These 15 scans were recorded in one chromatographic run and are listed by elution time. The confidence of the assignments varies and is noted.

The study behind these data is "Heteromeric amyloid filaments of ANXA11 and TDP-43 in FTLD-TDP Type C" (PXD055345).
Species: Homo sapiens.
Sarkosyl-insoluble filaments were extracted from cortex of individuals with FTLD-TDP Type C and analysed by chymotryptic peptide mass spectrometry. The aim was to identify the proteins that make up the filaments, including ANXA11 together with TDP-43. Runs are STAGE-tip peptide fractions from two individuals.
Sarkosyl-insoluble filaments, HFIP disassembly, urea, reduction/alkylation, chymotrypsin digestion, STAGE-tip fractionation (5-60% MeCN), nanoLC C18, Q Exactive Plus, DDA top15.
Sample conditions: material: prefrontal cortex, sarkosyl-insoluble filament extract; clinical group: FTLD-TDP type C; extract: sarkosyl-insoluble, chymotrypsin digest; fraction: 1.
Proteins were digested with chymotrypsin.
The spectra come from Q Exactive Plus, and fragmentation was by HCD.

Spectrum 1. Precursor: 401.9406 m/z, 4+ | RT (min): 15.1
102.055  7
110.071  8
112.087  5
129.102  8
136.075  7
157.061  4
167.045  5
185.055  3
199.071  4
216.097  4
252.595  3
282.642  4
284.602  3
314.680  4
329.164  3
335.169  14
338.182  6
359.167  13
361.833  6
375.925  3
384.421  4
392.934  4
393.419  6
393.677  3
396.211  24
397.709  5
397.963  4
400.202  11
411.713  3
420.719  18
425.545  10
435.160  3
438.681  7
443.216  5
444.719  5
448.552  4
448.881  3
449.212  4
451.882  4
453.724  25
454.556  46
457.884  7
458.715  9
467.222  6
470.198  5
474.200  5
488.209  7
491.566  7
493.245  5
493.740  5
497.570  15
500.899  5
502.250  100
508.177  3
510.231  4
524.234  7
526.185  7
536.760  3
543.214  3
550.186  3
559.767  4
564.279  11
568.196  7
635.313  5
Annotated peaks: 338.18 [y2 +RY], 467.22 [y3 +E], 564.28 [y4 +P], 282.64 [y4²⁺], 635.31 [y5 +A], 396.21 [y6²⁺ +R], 453.72 [y7²⁺ +D], 502.25 [y8²⁺ +P], 335.17 [y8³⁺], 559.77 [y9²⁺ +D], 425.55 [y10³⁺ +R], 454.56 [y11³⁺ +S], 497.57 [y12³⁺ +E], 449.21 [y3-H2O], 444.72 [y7-H2O²⁺], 493.25 [y8-H2O²⁺], 493.74 [y8-NH3²⁺], 470.20 [b4-NH3], 216.10 [a2], 359.17 [internal SRD], 488.21 [internal ESRD], 102.06 [imm. E], 112.09 [imm. R-NH3], 136.08 [imm. Y]
Candidate peptides:
- NESRDPDRAPERY | 99%
Bond coverage: 11 of 12
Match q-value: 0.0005
Stretches of unproven order: R12-Y13

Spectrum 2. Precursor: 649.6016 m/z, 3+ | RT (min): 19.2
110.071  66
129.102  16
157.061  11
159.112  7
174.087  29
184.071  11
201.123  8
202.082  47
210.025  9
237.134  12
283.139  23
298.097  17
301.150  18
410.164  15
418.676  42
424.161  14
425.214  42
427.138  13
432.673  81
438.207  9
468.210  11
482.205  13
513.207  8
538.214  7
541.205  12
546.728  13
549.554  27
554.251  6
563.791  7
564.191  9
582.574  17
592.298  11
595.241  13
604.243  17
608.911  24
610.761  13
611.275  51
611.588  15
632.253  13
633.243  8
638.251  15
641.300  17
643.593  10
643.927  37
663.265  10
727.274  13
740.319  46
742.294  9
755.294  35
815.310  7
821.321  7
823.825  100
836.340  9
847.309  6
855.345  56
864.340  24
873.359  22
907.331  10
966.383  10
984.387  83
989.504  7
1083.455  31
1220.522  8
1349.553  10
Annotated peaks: 425.21 [y3 +SRY], 554.25 [y4 +E], 611.28 [y5 +G], 740.32 [y6 +E], 855.35 [y7 +D], 984.39 [y8 +E], 1083.46 [y9 +V], 1220.52 [y10 +H], 610.76 [y10²⁺], 1349.55 [y11 +E], 755.29 [y12²⁺ +C[+57.0215]], 823.83 [y13²⁺ +H], 549.55 [y13³⁺], 873.36 [y14²⁺ +V], 582.57 [y14³⁺], 611.59 [y15³⁺ +S], 202.08 [b2 +NS], 301.15 [b3 +V], 438.21 [b4 +H], 727.27 [b6 +C[+57.0215]E], 864.34 [b7 +H], 432.67 [b7²⁺], 482.21 [b8²⁺ +V], 546.73 [b9²⁺ +E], 604.24 [b10²⁺ +D], 966.38 [y8-H2O], 815.31 [y13-NH3²⁺], 184.07 [b2-H2O], 283.14 [b3-H2O], 847.31 [b7-NH3], 424.16 [b7-NH3²⁺], 538.21 [b9-NH3²⁺], 595.24 [b10-H2O²⁺], 174.09 [a2], 836.34 [a7], 643.59 [parent-H2O³⁺], 643.93 [parent-NH3³⁺], 237.13 [internal VH], 298.10 [internal HC[+57.0215]], 427.14 [internal HC[+57.0215]E], 110.07 [imm. H]
Candidate peptides:
- NSVHC[+57.0215]EHVEDEGESRY | 99%
Bond coverage: 13 of 15
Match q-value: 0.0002
Stretches of unproven order: S14-Y16

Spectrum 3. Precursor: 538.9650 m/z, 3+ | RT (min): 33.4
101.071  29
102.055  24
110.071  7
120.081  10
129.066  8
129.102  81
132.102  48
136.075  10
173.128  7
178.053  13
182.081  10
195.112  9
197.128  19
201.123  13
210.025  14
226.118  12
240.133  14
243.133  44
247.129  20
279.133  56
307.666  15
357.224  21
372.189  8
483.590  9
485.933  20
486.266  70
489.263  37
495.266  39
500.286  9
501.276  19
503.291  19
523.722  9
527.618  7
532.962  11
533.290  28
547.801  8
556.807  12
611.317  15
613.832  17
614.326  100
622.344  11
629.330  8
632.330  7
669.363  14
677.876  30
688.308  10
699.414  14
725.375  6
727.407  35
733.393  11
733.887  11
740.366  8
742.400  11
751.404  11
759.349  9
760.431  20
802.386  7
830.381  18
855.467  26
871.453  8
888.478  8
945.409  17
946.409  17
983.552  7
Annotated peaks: 132.10 [y1 +L], 632.33 [y5], 760.43 [y6 +K], 888.48 [y7 +Q], 501.28 [y8²⁺ +L], 357.22 [b3 +RSL], 486.27 [b4 +E], 614.33 [b5 +Q], 307.67 [b5²⁺], 727.41 [b6 +L], 855.47 [b7 +Q], 983.55 [b8 +K], 556.81 [b9²⁺ +E], 613.83 [b10²⁺ +N], 677.88 [b11²⁺ +K], 742.40 [b12²⁺ +E], 243.13 [y2-H2O], 871.45 [y7-NH3], 547.80 [b9-H2O²⁺], 669.36 [b11-NH3²⁺], 733.39 [b12-H2O²⁺], 733.89 [b12-NH3²⁺], 699.41 [a6], 532.96 [parent-H2O³⁺], 533.29 [parent-NH3³⁺], 173.13 [internal SL-CO], 201.12 [internal SL], 372.19 [internal KEN], 101.07 [imm. Q], 102.06 [imm. E]
Candidate peptides:
- RSLEQLQKENKEL | 99%
Bond coverage: 10 of 12
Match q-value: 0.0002
Stretches of unproven order: R1-L3

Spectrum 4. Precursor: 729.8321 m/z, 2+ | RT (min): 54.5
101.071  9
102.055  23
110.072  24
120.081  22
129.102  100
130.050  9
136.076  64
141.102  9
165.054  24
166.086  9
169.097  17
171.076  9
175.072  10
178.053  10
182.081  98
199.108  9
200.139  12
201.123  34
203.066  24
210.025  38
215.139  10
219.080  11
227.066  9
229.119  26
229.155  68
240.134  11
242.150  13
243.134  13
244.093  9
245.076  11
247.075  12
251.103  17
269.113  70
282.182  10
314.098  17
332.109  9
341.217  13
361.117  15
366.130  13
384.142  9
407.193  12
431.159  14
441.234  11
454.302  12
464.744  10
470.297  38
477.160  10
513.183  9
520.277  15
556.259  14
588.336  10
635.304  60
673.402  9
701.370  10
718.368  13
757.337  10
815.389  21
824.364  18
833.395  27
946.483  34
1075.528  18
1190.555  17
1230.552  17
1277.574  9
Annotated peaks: 182.08 [y1 +Y], 269.11 [y2 +S], 384.14 [y3 +D], 513.18 [y4 +E], 824.36 [y7 +PTI], 1230.55 [y10 +KYD], 229.12 [b2 +VE], 520.28 [b4 +KY], 635.30 [b5 +D], 833.40 [b7 +PT], 946.48 [b8 +I], 1075.53 [b9 +E], 1190.56 [b10 +D], 251.10 [y2-H2O], 366.13 [y3-H2O], 815.39 [b7-H2O], 464.74 [b8-H2O²⁺], 201.12 [a2], 175.07 [internal DS-CO], 199.11 [internal PT], 203.07 [internal DS], 215.14 [internal TI], 227.07 [internal ED-H2O], 243.13 [internal IE], 245.08 [internal ED], 314.10 [internal EDS-H2O], 332.11 [internal EDS], 407.19 [internal KYD], 441.23 [internal PTIE], 556.26 [internal PTIED], 102.06 [imm. E], 136.08 [imm. Y]
Candidate peptides:
- VEKYDPTIEDSY | 99%
Bond coverage: 8 of 11
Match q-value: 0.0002
Stretches of unproven order: V1-E2, K3-Y4, P6-T7

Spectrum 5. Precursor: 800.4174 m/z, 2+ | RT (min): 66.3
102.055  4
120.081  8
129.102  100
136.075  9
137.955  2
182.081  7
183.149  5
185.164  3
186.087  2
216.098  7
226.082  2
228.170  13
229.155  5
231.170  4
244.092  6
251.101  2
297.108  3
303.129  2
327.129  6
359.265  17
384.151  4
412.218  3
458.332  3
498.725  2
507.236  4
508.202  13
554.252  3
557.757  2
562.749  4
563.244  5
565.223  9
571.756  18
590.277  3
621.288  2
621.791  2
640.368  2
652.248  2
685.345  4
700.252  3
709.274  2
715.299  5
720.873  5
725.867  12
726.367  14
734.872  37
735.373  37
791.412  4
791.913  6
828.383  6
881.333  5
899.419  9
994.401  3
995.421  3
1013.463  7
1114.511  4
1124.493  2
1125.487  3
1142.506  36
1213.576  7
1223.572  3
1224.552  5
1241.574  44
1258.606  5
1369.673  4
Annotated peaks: 231.17 [y2 +VL], 359.27 [y3 +K], 458.33 [y4 +V], 244.09 [b2 +EN], 715.30 [b6], 828.38 [b7 +L], 899.42 [b8 +A], 1013.46 [b9 +N], 507.24 [b9²⁺], 1142.51 [b10 +E], 571.76 [b10²⁺], 1241.57 [b11 +V], 621.29 [b11²⁺], 1369.67 [b12 +K], 734.87 [b13²⁺ +V], 226.08 [b2-H2O], 498.73 [b9-NH3²⁺], 1124.49 [b10-H2O], 1125.49 [b10-NH3], 562.75 [b10-H2O²⁺], 563.24 [b10-NH3²⁺], 1223.57 [b11-H2O], 1224.55 [b11-NH3], 725.87 [b13-H2O²⁺], 102.06 [a1], 216.10 [a2], 1114.51 [a10], 1213.58 [a11], 791.41 [parent-H2O²⁺], 791.91 [parent-NH3²⁺], 186.09 [internal AN], 228.17 [internal VK], 621.79 [b11²⁺+i], 726.37 [b13-H2O²⁺+i], 735.37 [b13²⁺+i]
Candidate peptides:
- ENERGELANEVKVL | 99%
Bond coverage: 9 of 13
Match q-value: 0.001
Stretches of unproven order: E1-N2, E3-E6

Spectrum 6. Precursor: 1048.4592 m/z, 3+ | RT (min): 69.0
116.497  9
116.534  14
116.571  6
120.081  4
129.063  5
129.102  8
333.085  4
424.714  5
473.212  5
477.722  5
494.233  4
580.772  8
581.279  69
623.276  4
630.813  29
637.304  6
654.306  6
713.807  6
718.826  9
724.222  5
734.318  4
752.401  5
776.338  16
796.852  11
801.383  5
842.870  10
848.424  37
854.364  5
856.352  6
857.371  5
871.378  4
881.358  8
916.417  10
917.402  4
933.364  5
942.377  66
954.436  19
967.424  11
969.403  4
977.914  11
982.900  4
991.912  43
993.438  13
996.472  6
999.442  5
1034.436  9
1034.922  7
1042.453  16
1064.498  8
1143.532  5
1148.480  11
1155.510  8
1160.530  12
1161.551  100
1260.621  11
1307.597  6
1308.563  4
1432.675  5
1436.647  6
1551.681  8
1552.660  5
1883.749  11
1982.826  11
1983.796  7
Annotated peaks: 494.23 [y4], 623.28 [y5 +E], 848.42 [y7 +PK], 424.71 [y7²⁺], 1064.50 [y9 +SE], 1161.55 [y10 +P], 581.28 [y10²⁺], 1260.62 [y11 +V], 630.81 [y11²⁺], 1432.68 [y13 +GD], 796.85 [y14²⁺ +C[+57.0215]], 854.36 [y15²⁺ +D], 967.42 [y25³⁺], 801.38 [b7], 916.42 [b8 +D], 1160.53 [b10 +MI], 580.77 [b10²⁺], 1307.60 [b11 +F], 654.31 [b11²⁺], 1436.65 [b12 +E], 718.83 [b12²⁺], 1551.68 [b13 +D], 776.34 [b13²⁺], 856.35 [b14²⁺ +C[+57.0215]], 1883.75 [b16 +GD], 942.38 [b16²⁺], 1982.83 [b17 +V], 991.91 [b17²⁺], 1148.48 [b20²⁺ +PSE], 933.36 [b16-H2O²⁺], 982.90 [b17-H2O²⁺], 1042.45 [parent-H2O³⁺], 333.09 [internal DC[+57.0215]G], 120.08 [imm. F]
Candidate peptides:
- KDSAQRDDMIFEDC[+57.0215]GDVPSEPKERGDF | 99%
Bond coverage: 14 of 26
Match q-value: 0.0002
Stretches of unproven order: K1-D2, S3-D7, M9-I10, G15-D16, S19-E20, P21-K22, R24-F27

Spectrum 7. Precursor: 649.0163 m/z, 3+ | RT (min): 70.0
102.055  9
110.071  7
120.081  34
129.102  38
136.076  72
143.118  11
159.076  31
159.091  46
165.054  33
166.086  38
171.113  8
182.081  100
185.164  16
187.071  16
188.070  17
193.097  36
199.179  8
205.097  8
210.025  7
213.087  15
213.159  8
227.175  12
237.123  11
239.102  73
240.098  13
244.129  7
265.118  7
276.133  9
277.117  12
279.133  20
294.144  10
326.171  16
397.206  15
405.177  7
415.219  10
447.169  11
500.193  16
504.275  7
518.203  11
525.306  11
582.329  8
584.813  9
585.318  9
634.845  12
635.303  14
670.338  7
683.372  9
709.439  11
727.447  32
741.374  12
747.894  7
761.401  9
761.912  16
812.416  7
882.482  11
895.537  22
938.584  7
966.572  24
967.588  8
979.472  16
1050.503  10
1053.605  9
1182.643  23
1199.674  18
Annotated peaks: 182.08 [y1 +Y], 239.10 [y2 +G], 635.30 [y6], 979.47 [y9 +SEK], 1050.50 [y10 +A], 213.16 [b2 +VL], 727.45 [b7], 895.54 [b9 +PA], 966.57 [b10 +A], 1053.61 [b11 +S], 1182.64 [b12 +E], 761.91 [b15²⁺ +KPD], 882.48 [b18²⁺ +LAG], 709.44 [b7-H2O], 185.16 [a2], 326.17 [internal PDL], 397.21 [internal PDLA], 102.06 [imm. E], 136.08 [imm. Y]
Candidate peptides:
- VLGRLTSPAASEKPDLAGY | 99%
Bond coverage: 10 of 18
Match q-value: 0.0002
Stretches of unproven order: V1-L2, G3-S7, P8-A9, P14-D15, L16-A17

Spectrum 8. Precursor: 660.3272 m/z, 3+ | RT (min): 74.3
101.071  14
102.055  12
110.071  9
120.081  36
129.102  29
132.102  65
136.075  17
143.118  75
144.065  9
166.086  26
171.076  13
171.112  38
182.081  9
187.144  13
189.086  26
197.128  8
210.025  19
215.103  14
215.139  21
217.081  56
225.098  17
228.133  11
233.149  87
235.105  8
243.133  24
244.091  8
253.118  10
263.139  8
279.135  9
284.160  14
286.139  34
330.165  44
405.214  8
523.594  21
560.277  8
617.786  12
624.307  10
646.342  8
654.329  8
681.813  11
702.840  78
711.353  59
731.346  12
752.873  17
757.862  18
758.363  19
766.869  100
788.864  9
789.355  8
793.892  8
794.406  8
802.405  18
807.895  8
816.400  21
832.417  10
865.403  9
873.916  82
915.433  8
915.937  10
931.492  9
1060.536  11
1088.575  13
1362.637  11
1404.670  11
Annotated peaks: 132.10 [y1 +L], 233.15 [y2 +T], 171.11 [b2 +AV], 286.14 [b3 +D], 1088.58 [b9], 1404.67 [b13], 702.84 [b13²⁺], 766.87 [b14²⁺ +Q], 816.40 [b15²⁺ +V], 873.92 [b16²⁺ +D], 215.14 [y2-H2O], 330.17 [y3-H2O], 757.86 [b14-H2O²⁺], 758.36 [b14-NH3²⁺], 807.90 [b15-NH3²⁺], 865.40 [b16-NH3²⁺], 915.43 [b17-H2O²⁺], 143.12 [a2], 654.33 [parent-H2O³⁺], 189.09 [internal DT-CO], 215.10 [internal VD], 217.08 [internal DT], 228.13 [internal QV], 243.13 [internal IE], 244.09 [internal DQ], 405.21 [internal FEK], 101.07 [imm. Q], 102.06 [imm. E], 120.08 [imm. F], 915.94 [b17-H2O²⁺+i]
Candidate peptides:
- AVDFEKRIEGSGDQVDTL | 90%
Bond coverage: 8 of 17
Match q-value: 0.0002
Stretches of unproven order: A1-V2, F4-E9, G10-D13

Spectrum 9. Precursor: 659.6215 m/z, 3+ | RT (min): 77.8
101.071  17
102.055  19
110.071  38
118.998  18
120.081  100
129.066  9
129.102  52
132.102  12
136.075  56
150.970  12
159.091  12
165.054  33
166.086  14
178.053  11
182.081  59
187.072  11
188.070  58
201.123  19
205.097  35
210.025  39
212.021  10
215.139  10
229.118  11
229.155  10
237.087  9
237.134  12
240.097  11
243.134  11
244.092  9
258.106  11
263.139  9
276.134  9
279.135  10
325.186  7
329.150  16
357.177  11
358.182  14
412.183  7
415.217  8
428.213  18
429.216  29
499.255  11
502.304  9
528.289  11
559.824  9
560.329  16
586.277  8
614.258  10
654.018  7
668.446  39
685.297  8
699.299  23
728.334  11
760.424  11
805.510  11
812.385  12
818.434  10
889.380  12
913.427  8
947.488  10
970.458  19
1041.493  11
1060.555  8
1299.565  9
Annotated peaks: 182.08 [y1 +Y], 329.15 [y2 +F], 699.30 [b6], 812.39 [b7 +I], 913.43 [b8 +T], 1041.49 [b9 +Q], 1299.57 [b11 +EE], 889.38 [b15-H2O²⁺], 101.07 [imm. Q], 102.06 [imm. E], 120.08 [imm. F], 136.08 [imm. Y]
Candidate peptides:
- TRNPDDITQEEYGEFY | 90%
Bond coverage: 7 of 15
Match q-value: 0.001
Stretches of unproven order: T1-D6, Y12-E14

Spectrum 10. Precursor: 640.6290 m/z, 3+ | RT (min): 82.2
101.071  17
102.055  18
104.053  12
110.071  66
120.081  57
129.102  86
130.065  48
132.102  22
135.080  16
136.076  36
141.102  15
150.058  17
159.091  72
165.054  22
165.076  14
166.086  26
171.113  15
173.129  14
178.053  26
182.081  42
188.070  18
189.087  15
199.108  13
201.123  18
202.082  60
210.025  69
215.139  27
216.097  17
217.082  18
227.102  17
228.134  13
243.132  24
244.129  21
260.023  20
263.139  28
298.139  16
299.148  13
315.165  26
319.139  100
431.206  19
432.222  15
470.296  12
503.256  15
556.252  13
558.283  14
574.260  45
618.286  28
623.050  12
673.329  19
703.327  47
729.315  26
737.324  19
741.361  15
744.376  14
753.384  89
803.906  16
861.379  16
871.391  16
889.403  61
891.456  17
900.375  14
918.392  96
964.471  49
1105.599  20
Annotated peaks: 182.08 [y1 +Y], 319.14 [y2 +H], 432.22 [y3 +I], 503.26 [y4 +A], 618.29 [y5 +D], 861.38 [y7 +DQ], 918.39 [y8 +G], 217.08 [b2 +DT], 703.33 [b7], 889.40 [b8 +W], 729.32 [y6-NH3], 900.38 [y8-H2O], 298.14 [b3-H2O], 871.39 [b8-H2O], 189.09 [a2], 101.07 [imm. Q], 110.07 [imm. H], 136.08 [imm. Y], 159.09 [imm. W]
Candidate peptides:
- DTVKGSDWLGDQDAIHY | 99%
Bond coverage: 10 of 16
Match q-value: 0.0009
Stretches of unproven order: D1-T2, V3-D7, D11-Q12

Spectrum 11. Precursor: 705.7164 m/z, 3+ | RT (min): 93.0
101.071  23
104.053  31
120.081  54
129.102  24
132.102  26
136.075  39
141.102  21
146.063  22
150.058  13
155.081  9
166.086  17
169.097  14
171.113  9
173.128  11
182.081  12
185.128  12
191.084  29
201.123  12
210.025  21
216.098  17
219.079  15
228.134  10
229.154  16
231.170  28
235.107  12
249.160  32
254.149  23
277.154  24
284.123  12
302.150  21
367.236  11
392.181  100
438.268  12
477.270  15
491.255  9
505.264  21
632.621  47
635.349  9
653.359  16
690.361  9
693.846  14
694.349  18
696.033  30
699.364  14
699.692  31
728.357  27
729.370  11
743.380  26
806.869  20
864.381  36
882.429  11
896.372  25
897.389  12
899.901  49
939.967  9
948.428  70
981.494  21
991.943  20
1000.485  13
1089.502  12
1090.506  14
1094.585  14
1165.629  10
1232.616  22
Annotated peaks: 132.10 [y1 +L], 231.17 [y2 +V], 277.15 [b2 +LY], 392.18 [b3 +D], 505.26 [b4 +L], 1232.62 [b11], 693.85 [b13²⁺ +PG], 743.38 [b14²⁺ +V], 249.16 [a2], 477.27 [a4], 254.15 [internal PGV], 284.12 [internal PEG], 367.24 [internal PGVI], 438.27 [internal PGVIA], 101.07 [imm. Q], 136.08 [imm. Y], 694.35 [b13²⁺+i]
Candidate peptides:
- LYDLPEGKSTQPGVIASQVL | 90%
Bond coverage: 8 of 19
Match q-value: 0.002
Stretches of unproven order: L1-Y2, P5-Q11, P12-G13, I15-Q18

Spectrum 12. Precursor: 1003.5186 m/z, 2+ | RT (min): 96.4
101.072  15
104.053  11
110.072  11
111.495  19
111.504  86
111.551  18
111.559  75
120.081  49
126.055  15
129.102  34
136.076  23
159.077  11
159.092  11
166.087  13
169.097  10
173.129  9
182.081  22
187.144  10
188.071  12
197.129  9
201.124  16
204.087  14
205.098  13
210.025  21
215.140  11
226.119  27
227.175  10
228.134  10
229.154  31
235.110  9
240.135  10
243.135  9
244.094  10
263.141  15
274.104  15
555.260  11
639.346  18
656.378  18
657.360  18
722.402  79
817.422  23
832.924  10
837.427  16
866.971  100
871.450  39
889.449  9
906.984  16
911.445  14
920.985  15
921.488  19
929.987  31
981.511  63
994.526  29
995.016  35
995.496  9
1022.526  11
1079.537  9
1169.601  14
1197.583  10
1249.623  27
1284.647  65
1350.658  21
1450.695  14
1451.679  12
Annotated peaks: 166.09 [y1 +F], 722.40 [y6], 837.43 [y7 +D], 1249.62 [y11], 1350.66 [y12 +T], 866.97 [y15²⁺ +ILR], 159.08 [b2 +TG], 274.10 [b3 +D], 656.38 [b6 +ILR], 1169.60 [b11], 1284.65 [b12 +D], 871.45 [b16²⁺], 920.99 [b17²⁺ +V], 639.35 [b6-NH3], 994.53 [parent-H2O²⁺], 995.02 [parent-NH3²⁺], 104.05 [imm. M], 120.08 [imm. F], 921.49 [b17²⁺+i]
Candidate peptides:
- TGDILRTPVSEDMLGRVF | 90%
Bond coverage: 8 of 17
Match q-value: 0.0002
Stretches of unproven order: T1-G2, I4-R6, P8-E11, M13-R16

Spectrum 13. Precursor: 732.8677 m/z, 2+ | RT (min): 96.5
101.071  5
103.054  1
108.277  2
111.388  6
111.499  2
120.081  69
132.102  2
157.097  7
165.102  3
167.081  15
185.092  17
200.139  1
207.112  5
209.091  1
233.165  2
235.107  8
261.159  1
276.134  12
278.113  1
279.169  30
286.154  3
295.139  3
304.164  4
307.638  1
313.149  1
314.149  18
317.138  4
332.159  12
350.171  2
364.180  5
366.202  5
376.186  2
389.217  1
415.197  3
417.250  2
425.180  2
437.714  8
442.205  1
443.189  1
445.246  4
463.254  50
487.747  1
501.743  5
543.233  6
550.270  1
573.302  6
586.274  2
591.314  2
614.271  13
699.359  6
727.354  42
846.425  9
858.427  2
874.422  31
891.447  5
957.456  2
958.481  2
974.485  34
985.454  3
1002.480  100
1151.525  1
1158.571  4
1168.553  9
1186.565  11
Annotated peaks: 132.10 [y1 +L], 279.17 [y2 +F], 366.20 [y3 +S], 463.25 [y4 +P], 591.31 [y5 +Q], 317.14 [b2 +RC[+57.0215]], 543.23 [b4 +PE], 614.27 [b5 +A], 727.35 [b6 +L], 364.18 [b6²⁺], 874.42 [b7 +F], 437.71 [b7²⁺], 1002.48 [b8 +Q], 501.74 [b8²⁺], 550.27 [b9²⁺ +P], 1186.57 [b10 +S], 261.16 [y2-H2O], 445.25 [y4-H2O], 573.30 [y5-H2O], 985.45 [b8-NH3], 1168.55 [b10-H2O], 586.27 [a5], 699.36 [a6], 846.43 [a7], 974.49 [a8], 1158.57 [a10], 157.10 [internal PS-CO], 167.08 [internal PS-H2O], 185.09 [internal PS], 207.11 [internal SF-CO], 235.11 [internal SF], 276.13 [internal FQ], 295.14 [internal QPS-H2O], 313.15 [internal QPS], 314.15 [internal PSF-H2O], 332.16 [internal PSF], 389.22 [internal LFQ], 101.07 [imm. Q], 120.08 [imm. F]
Candidate peptides:
- RC[+57.0215]PEALFQPSFL | 50%
- RC[+57.0215]PEAIFQPSFL | 50%

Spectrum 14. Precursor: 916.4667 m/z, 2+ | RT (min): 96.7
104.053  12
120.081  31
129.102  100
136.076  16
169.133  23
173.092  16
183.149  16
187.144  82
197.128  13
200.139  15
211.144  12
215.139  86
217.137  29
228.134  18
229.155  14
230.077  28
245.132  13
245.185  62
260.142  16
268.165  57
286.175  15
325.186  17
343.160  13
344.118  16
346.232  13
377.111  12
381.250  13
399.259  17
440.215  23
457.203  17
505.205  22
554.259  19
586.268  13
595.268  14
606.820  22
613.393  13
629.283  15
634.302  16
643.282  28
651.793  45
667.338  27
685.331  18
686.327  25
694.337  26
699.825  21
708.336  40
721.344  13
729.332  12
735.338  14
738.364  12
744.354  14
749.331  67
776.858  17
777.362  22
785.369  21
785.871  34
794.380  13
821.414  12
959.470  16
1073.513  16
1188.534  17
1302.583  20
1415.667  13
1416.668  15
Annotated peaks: 245.19 [y2 +LL], 346.23 [y3 +T], 245.13 [b2 +LM], 634.30 [b5 +KNM[+15.9949]], 749.33 [b6 +D], 959.47 [b8 +PL], 1073.51 [b9 +N], 1188.53 [b10 +D], 1302.58 [b11 +N], 651.79 [b11²⁺], 1415.67 [b12 +I], 708.34 [b12²⁺], 794.38 [b14²⁺ +AT], 399.26 [y4-H2O], 685.33 [b6-CH4SO], 643.28 [b11-NH3²⁺], 699.83 [b12-NH3²⁺], 735.34 [b13-NH3²⁺], 785.37 [b14-H2O²⁺], 785.87 [b14-NH3²⁺], 217.14 [a2], 268.17 [internal IAT-H2O], 286.18 [internal IAT], 325.19 [internal PLN], 343.16 [internal LND], 344.12 [internal NDN], 377.11 [internal NM[+15.9949]D], 440.22 [internal DPLN], 457.20 [internal LNDN], 505.21 [internal KNM[+15.9949]D], 554.26 [internal PLNDN], 667.34 [internal PLNDNI], 104.05 [imm. M], 1416.67 [b12+i]
Candidate peptides:
- LMKNM[+15.9949]DPLNDNIATLL | 95%
Bond coverage: 10 of 15
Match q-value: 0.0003
Stretches of unproven order: L1-M2, K3-M5, P7-L8

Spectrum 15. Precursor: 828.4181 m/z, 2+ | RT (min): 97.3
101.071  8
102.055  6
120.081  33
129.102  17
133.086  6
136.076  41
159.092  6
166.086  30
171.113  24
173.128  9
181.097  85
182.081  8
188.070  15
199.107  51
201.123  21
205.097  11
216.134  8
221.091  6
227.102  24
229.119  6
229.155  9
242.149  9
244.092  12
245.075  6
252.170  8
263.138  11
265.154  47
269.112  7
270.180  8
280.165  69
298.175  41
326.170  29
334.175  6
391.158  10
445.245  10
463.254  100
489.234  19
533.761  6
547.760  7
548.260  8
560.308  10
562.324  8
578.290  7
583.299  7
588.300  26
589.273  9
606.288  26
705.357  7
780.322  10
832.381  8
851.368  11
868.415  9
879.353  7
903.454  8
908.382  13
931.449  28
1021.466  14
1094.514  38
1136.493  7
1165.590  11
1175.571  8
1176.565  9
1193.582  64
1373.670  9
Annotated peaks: 166.09 [y1 +F], 265.15 [y2 +V], 463.25 [y4 +PT], 562.32 [y5 +V], 216.13 [b2 +SK], 606.29 [b5 +DQF], 832.38 [b7 +PE], 931.45 [b8 +V], 1094.51 [b9 +Y], 547.76 [b9²⁺], 1193.58 [b10 +V], 445.25 [y4-H2O], 199.11 [b2-NH3], 1175.57 [b10-H2O], 1176.57 [b10-NH3], 1373.67 [b12-H2O], 578.29 [a5], 903.45 [a8], 1165.59 [a10], 173.13 [internal TV-CO], 201.12 [internal TV], 227.10 [internal PE], 229.12 [internal EV], 244.09 [internal DQ], 263.14 [internal VY], 280.17 [internal VPT-H2O], 298.18 [internal VPT], 326.17 [internal PEV], 391.16 [internal DQF], 489.23 [internal PEVY], 588.30 [internal PEVYV], 101.07 [imm. Q], 102.06 [imm. E], 120.08 [imm. F], 136.08 [imm. Y], 548.26 [b9²⁺+i]
Candidate peptides:
- SKDQFPEVYVPTVF | 99%
Bond coverage: 8 of 13
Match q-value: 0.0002
Stretches of unproven order: S1-K2, D3-F5, P6-E7, P11-T12